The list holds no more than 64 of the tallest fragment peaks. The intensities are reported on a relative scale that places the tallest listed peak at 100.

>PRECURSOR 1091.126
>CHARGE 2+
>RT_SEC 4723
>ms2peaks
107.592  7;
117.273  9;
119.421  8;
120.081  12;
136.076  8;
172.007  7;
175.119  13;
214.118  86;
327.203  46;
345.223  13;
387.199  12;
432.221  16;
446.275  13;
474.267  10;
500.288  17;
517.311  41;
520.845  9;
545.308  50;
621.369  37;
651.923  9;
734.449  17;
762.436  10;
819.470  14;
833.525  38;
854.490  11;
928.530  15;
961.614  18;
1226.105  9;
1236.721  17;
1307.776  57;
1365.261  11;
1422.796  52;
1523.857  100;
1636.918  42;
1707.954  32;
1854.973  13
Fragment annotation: 175.119 (y1), 345.223 (y3), 621.369 (y5), 734.449 (y6), 833.525 (y7), 961.614 (y8), 1307.776 (y11), 1422.796 (y12), 1523.857 (y13), 762.436 (y13^2), 1636.918 (y14), 1707.954 (y15), 854.490 (y15^2), 214.118 (b3), 327.203 (b4), 474.267 (b5), 545.308 (b6), 446.275 (a5), 517.311 (a6), 120.081 (F immonium), 136.076 (Y immonium)
Hits:
1) GGVLFAITDAFQKVIYLGLR (confidence 99%)
Calculated mass: 2180.2358 Da; Explained intensity: 80%; Protein match: Collagen alpha-1(XV) chain (COL15A1, P39059); Position in protein: 104-123; Observed mass: 2180.237 Da

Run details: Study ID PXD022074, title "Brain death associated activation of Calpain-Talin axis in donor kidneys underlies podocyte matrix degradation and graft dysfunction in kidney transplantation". Sample: Homo sapiens. Digest: trypsin. Instrument = Q Exactive HF.